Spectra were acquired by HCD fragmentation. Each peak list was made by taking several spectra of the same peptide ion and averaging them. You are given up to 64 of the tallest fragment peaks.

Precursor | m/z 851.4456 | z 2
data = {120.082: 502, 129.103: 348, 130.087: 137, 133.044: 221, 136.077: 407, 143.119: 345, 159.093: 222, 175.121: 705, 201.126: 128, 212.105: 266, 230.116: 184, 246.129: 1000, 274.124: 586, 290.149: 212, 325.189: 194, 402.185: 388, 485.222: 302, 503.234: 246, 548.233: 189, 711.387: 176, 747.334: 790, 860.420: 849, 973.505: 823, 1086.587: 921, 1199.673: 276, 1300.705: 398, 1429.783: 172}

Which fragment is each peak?
y(1) (175.121) | y(2) (290.149) | y(4) (548.233) | y(6) (747.334) | y(7) (860.420) | y(8) (973.505) | y(9) (1086.587) | y(10) (1199.673) | b(2) (274.124) | b(3) (402.185) | b(4) (503.234) | b(4)-H2O (485.222) | b(6)-H2O (711.387) | a(1) (133.044) | a(2) (246.129) | int(QT-H2O) (212.105) | int(QT) (230.116)

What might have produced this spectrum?
1. C(+57.02)LQTLLLLAQEEDR | 99%

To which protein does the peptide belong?
Ribosomal protein S12 methylthiotransferase accessory factor YcaO (ycaO, P75838), residues 506 to 519.